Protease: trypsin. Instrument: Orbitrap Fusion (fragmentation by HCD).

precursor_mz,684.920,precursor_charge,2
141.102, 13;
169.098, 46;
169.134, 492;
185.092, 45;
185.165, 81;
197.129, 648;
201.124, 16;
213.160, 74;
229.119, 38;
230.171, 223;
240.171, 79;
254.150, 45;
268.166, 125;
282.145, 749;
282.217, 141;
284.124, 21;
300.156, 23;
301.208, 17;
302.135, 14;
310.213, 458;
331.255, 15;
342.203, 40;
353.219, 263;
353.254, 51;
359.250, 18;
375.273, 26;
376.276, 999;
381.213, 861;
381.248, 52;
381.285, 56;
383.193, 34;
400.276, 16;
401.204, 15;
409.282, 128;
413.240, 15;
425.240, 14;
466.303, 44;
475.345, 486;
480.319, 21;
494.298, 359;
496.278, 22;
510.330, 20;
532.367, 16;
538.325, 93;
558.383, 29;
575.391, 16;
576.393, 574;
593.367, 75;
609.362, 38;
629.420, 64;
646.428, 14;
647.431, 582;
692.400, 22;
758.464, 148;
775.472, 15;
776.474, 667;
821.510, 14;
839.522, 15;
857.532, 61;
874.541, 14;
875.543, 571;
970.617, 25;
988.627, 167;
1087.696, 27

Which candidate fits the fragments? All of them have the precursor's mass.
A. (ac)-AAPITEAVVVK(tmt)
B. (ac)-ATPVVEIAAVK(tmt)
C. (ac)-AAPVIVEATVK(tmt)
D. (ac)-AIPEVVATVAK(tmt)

Answer C: (ac)-AAPVIVEATVK(tmt). Matched ions (b and y): 6 for A, 2 for B, 13 for C and 2 for D.

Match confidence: 0.99
Fragment annotation: 376.276 -> y1, 475.345 -> y2, 576.393 -> y3, 647.431 -> y4, 776.474 -> y5, 875.543 -> y6, 988.627 -> y7, 1087.696 -> y8, 185.092 -> b2, 282.145 -> b3, 381.213 -> b4, 494.298 -> b5, 593.367 -> b6, 359.250 -> y1-NH3, 558.383 -> y3-H2O, 629.420 -> y4-H2O, 758.464 -> y5-H2O, 857.532 -> y6-H2O, 970.617 -> y7-H2O, 254.150 -> a3, 353.219 -> a4, 466.303 -> a5, 141.102 -> AP-CO internal, 169.098 -> AP internal, 169.134 -> PV-CO internal, 185.165 -> VI-CO internal, 197.129 -> PV internal, 201.124 -> TV internal, 213.160 -> VI internal, 229.119 -> VE internal, 268.166 -> APV internal, 284.124 -> EAT-H2O internal, 300.156 -> VEA internal, 302.135 -> EAT internal, 310.213 -> PVI internal, 342.203 -> IVE internal, 381.248 -> APVI internal, 401.204 -> VEAT internal, 409.282 -> PVIV internal, 413.240 -> IVEA internal, 538.325 -> PVIVE internal, 609.362 -> PVIVEA internal, 230.171 -> intact tag